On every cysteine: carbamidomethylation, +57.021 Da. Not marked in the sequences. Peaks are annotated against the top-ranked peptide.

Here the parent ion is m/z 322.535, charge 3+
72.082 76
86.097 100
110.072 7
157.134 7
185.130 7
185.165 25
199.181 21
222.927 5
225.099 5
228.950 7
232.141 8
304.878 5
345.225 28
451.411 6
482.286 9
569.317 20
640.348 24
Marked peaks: 72.082: immonium V | 86.097: immonium L/I | 110.072: immonium H | 157.134: LA-CO internal | 185.130: LA internal | 185.165: a2 | 225.099: SH internal | 232.141: y2 | 345.225: y3 | 482.286: y4 | 569.317: y5 | 640.348: y6
Suggested sequence: VLLASHLGR, very strong
PTMs: none
Backbone bonds with an ion: 5 of 8
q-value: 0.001
Protein match: Phosphoglycerate kinase (pgk, P40924)
Taxon: Bacillus subtilis
Precursor neutral mass: 964.583 Da

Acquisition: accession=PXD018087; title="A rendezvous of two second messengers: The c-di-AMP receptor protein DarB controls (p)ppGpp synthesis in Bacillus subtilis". Derived from Bacillus subtilis subsp. subtilis str. 168. Sample conditions: strain: 168; material: affinity pull-down eluate; extract: SDS-PAGE gel band, in-gel trypsin digest. Protease: trypsin. Fragmented by HCD.